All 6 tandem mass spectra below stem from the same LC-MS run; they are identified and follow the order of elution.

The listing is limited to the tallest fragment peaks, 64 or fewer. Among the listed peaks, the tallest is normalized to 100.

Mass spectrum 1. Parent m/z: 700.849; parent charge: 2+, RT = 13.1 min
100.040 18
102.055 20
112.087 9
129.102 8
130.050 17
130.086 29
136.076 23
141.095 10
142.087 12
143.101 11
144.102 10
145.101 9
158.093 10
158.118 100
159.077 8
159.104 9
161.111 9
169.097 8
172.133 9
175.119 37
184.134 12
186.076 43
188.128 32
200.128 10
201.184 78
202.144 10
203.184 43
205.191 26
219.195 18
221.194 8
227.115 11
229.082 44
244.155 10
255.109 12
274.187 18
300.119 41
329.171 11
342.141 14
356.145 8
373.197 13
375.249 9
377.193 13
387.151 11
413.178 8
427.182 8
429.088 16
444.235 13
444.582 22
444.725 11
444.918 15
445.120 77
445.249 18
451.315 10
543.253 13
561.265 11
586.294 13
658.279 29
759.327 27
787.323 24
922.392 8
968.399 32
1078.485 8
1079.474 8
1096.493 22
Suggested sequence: (+42.01)-GEASRDEYK(+304.21), 99%
Peak annotations:
mz,ion
100.040,b1
102.055,imm. E
112.087,imm. R-NH3
136.076,imm. Y
229.082,b2
300.119,b3
387.151,b4
451.315,y1
543.253,b5
658.279,b6
759.327,a7
787.323,b7

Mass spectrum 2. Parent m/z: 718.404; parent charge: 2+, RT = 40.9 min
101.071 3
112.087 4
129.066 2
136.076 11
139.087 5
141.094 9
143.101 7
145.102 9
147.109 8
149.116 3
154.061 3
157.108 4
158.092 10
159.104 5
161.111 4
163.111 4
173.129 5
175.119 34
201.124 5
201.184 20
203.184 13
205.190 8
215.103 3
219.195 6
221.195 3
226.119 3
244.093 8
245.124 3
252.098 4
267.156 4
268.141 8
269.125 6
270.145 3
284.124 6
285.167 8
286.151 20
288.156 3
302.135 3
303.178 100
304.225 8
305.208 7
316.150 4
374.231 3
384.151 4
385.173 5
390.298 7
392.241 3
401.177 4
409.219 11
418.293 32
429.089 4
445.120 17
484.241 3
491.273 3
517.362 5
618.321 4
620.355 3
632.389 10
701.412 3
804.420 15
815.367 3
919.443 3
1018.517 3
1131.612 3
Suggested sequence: (+304.21)-LVDSVTVDQR, 99%
Peak annotations:
mz,ion
101.071,imm. Q
112.087,imm. R-NH3
157.108,y1-H2O
158.092,y1-NH3
173.129,VT-CO internal
175.119,y1
201.124,VT internal
215.103,VD internal
244.093,DQ internal
270.145,SVT-H2O internal
284.124,VDS-H2O internal
285.167,y2-H2O
286.151,y2-NH3
288.156,SVT internal
302.135,VDS internal
303.178,y2
305.208,intact tag
316.150,TVD internal
390.298,a1
401.177,y3-NH3
418.293,b1
517.362,b2
618.321,y5
632.389,b3
701.412,b4-H2O
804.420,y7
919.443,y8
1018.517,y9

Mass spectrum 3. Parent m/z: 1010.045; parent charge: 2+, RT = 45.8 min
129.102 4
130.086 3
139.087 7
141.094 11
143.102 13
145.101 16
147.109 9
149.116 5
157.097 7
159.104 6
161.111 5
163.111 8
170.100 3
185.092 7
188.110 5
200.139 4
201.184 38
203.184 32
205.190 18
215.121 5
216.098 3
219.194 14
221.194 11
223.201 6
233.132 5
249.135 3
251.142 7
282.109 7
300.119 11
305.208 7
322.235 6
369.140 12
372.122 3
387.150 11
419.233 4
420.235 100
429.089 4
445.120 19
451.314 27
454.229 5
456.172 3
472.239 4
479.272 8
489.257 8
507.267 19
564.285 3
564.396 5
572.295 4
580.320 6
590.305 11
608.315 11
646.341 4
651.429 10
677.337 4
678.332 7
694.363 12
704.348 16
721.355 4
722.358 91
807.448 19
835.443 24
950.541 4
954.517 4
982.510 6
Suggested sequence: (+304.21)-DSTNIFSPSDSLK(+304.21), 99%
Peak annotations:
mz,ion
157.097,SP-CO internal
185.092,SP internal
216.098,TN internal
282.109,PSD-H2O internal
300.119,PSD internal
305.208,intact tag
387.150,SPSD internal
420.235,b1
451.314,y1
479.272,a2
489.257,b2-H2O
507.267,b2
564.396,y2
580.320,a3
590.305,b3-H2O
608.315,b3
651.429,y3
694.363,a4
704.348,b4-H2O
722.358,b4
807.448,a5
835.443,b5
950.541,y6
954.517,a6
982.510,b6

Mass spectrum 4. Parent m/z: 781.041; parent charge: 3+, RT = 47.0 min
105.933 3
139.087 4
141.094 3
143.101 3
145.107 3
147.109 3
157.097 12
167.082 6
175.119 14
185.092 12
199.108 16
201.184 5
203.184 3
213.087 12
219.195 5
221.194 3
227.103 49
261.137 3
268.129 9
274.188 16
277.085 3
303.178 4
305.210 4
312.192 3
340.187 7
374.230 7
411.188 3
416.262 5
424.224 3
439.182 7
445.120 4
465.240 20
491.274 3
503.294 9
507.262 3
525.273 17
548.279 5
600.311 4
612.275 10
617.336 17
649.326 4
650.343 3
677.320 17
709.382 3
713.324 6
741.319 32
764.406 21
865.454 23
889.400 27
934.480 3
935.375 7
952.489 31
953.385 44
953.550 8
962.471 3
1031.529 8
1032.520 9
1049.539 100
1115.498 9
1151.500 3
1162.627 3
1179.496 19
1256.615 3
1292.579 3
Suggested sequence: (+304.21)-C(+57.02)M(+15.99)EPDPEIPSTFNSLQR, 99%
Peak annotations:
mz,ion
157.097,PS-CO internal
167.082,PS-H2O internal
175.119,y1
185.092,PS internal
199.108,EP-CO internal
213.087,PD internal
227.103,EP internal
277.085,M(+15.99)E internal
303.178,y2
305.210,intact tag
340.187,PEI internal
416.262,y3
424.224,y7-H2O 2+
439.182,EPDP internal
465.240,b1
503.294,y4
525.273,y9 2+
548.279,b2-CH4SO
600.311,y5-NH3
612.275,b2
617.336,y5
649.326,PDPEIP internal
677.320,b3-CH4SO
713.324,a3
741.319,b3
764.406,y6
865.454,y7
889.400,b5-CH4SO
934.480,y8-H2O
952.489,y8
1031.529,y9-H2O
1032.520,y9-NH3
1049.539,y9
1115.498,b7-CH4SO
1151.500,a7
1162.627,y10
1179.496,b7
1292.579,b8

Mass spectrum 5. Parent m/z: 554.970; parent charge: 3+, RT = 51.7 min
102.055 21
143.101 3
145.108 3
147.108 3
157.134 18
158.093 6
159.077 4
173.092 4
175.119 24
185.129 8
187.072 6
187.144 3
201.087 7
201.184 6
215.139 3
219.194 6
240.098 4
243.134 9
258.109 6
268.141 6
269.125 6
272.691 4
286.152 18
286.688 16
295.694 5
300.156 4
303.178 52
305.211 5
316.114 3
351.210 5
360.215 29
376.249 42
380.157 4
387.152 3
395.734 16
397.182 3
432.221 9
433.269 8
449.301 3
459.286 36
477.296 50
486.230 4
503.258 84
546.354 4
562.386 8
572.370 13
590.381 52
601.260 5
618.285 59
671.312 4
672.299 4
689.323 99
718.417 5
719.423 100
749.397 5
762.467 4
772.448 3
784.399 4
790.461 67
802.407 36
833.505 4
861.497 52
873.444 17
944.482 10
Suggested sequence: (+304.21)-ATLEAAIADAEQR, 99%
Peak annotations:
mz,ion
102.055,imm. E
157.134,AI-CO internal
158.093,y1-NH3
159.077,AD-CO internal
173.092,EA-CO internal
175.119,y1
185.129,AI internal
187.072,AD internal
187.144,TL-CO internal
201.087,EA internal
215.139,TL internal
240.098,EQ-H2O internal
243.134,LE internal
258.109,EQ internal
286.152,y2-NH3
300.156,IAD internal
303.178,y2
305.211,intact tag
316.114,DAE internal
376.249,b1
387.152,ADAE internal
432.221,y3
449.301,a2
459.286,b2-H2O
477.296,b2
486.230,y4-NH3
503.258,y4
562.386,a3
572.370,b3-H2O
590.381,b3
601.260,y5-NH3
618.285,y5
671.312,y6-H2O
672.299,y6-NH3
689.323,y6
719.423,b4
762.467,a5
772.448,b5-H2O
784.399,y7-H2O
790.461,b5
802.407,y7
833.505,a6
861.497,b6
873.444,y8
944.482,y9

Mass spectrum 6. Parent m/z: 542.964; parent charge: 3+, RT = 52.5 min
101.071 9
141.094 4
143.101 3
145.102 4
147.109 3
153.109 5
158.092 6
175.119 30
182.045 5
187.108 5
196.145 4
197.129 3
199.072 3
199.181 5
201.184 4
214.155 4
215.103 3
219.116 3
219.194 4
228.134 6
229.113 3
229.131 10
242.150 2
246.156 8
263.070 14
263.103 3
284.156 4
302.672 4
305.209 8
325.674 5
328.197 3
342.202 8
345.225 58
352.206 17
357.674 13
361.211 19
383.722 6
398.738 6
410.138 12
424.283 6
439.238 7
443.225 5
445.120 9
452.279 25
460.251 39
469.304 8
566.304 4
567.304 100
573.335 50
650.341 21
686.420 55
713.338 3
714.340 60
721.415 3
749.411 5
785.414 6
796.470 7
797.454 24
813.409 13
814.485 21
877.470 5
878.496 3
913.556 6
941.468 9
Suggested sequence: (+304.21)-FDM(+15.99)VQLIDVAR, 99%
Peak annotations:
mz,ion
101.071,imm. Q
158.092,y1-NH3
175.119,y1
187.108,DV-CO internal
214.155,QL-CO internal
215.103,DV internal
228.134,VQ internal
229.131,y2-NH3
242.150,QL internal
246.156,y2
263.070,DM(+15.99) internal
305.209,intact tag
328.197,y3-NH3
342.202,LID internal
345.225,y3
398.738,y7-H2O 2+
424.283,a1
443.225,y4-NH3
452.279,b1
460.251,y4
567.304,b2
573.335,y5
650.341,b3-CH4SO
686.420,y6
714.340,b3
749.411,b4-CH4SO
785.414,a4
796.470,y7-H2O
797.454,y7-NH3
813.409,b4
814.485,y7
877.470,b5-CH4SO
913.556,y8
941.468,b5

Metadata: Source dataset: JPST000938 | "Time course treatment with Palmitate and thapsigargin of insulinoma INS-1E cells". The sample derives from Rattus rattus. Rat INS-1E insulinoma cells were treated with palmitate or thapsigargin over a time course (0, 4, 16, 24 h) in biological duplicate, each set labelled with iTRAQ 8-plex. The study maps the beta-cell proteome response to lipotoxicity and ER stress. The sample: material: INS-1E insulinoma cells; strain: INS-1E. Enzyme: trypsin. Measured on LTQ Orbitrap Velos (HCD).